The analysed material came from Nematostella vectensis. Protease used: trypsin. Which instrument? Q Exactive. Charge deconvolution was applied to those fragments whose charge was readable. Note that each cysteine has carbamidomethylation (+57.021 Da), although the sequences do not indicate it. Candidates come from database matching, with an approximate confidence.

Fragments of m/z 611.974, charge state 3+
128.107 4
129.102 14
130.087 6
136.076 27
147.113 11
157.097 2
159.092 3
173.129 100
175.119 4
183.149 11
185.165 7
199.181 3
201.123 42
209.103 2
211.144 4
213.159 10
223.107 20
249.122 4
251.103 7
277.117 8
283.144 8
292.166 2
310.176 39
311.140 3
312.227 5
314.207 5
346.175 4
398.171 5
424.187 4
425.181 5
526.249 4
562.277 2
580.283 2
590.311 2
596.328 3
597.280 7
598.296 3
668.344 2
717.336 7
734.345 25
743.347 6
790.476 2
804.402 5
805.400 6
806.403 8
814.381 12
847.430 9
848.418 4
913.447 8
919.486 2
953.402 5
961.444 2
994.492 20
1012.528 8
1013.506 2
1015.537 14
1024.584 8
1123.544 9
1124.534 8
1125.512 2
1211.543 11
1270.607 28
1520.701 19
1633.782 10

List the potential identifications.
{"SLISYFEFLHATDYK": 0.99}

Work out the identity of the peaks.
y1-H2O: 129.102
y1-NH3: 130.087
imm. Y: 136.076
y1: 147.113
a2: 173.129
b2: 201.123
int. HA: 209.103
int. SY-CO: 223.107
int. FE-CO: 249.122
int. SY: 251.103
int. FE: 277.117
int. YF-CO: 283.144
y2-H2O: 292.166
y2: 310.176
int. YF: 311.140
b3: 314.207
int. SYF: 398.171
int. FEF: 424.187
y4: 526.249
y9++: 562.277
y5: 597.280
y11++: 717.336
y6: 734.345
y7: 847.430
y8: 994.492
y9: 1123.544
y10: 1270.607
y12: 1520.701
y13: 1633.782

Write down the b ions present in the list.
b2 and b3.

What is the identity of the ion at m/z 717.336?
The peak at m/z 717.336 is the ion y11++, which here means the last 11 residues (YFEFLHATDYK), charge 2+.

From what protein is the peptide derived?
Acetylserotonin O-methyltransferase (NEMVEDRAFT_v1g191334, A7SMH0), residues 104 to 118.